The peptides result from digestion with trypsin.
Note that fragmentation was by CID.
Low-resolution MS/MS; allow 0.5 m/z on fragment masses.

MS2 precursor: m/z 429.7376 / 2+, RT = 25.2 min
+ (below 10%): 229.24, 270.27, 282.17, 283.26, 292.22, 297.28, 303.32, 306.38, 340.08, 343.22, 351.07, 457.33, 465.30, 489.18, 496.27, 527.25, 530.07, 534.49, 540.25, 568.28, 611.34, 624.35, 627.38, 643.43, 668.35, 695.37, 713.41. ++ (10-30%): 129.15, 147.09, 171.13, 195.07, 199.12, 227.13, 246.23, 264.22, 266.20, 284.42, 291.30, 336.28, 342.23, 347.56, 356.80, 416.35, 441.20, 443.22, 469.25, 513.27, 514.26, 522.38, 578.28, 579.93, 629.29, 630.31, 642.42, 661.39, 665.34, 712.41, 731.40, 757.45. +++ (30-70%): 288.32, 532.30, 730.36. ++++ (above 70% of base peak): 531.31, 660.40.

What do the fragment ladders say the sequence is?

Since the precursor at m/z 429.7376 has charge 2+, its neutral mass is 857.461 Da.

The y series goes from the C-terminus, and its starting value is water plus a proton (19.018):
y1 147.09: +128.07 = K/Q
y2 303.32: +156.23 = R
y3 416.35: +113.03 = L/I
y4 531.31: +114.96 = D
y5 660.40: +129.09 = E
y6 757.45: +97.05 = P
From the final y ion to the whole peptide (MH+): 101.02 = T

From a start of one proton (1.007), the b ions read from the N-terminal end:
b2 199.12: +198.11 = a mass that would fit P + T, or V + V
b4 443.22: +244.10 = a mass that would fit D + E, or F + P, or L/I + M, or M(+15.99) + P
b6 712.41: +269.19 = a mass that would fit L/I + R
Last b ion to MH+ minus water: 128.05 = K/Q

The assignment is TPEDLRK, and calculation gives its mass as 857.461 Da. The ladders do not distinguish L from I or K from Q.

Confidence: 98%
Fragment assignments: 129.15 -> y_1-H2O, 147.09 -> y_1, 171.13 -> a_2, 199.12 -> b_2, 266.20 -> y_4++, 303.32 -> y_2, 416.35 -> y_3, 443.22 -> b_4, 531.31 -> y_4, 532.30 -> y_4 isotope, 642.42 -> y_5-H2O, 643.43 -> y_5-H2O isotope, 660.40 -> y_5, 661.39 -> y_5 isotope, 695.37 -> b_6-NH3, 712.41 -> b_6, 713.41 -> b_6 isotope, 757.45 -> y_6